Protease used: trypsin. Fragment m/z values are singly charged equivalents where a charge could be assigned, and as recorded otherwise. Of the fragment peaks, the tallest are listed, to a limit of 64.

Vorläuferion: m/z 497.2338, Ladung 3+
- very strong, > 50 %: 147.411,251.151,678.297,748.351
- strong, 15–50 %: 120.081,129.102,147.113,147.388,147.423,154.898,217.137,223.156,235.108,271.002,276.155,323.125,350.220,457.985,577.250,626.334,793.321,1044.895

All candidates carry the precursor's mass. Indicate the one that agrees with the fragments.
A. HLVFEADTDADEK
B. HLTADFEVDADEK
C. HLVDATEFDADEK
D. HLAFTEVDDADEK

Pick A, HLVFEADTDADEK. Matches (b and y ions) = 8 for A, 4 for B, 5 for C and 4 for D.

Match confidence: high, 99%
Peak assignments:
  120.081 imm F
  129.102 y1-18
  147.113 y1
  223.156 a2
  251.151 b2
  276.155 y2
  350.220 b3
  577.250 y5
  626.334 b5
  678.297 y6
  793.321 y7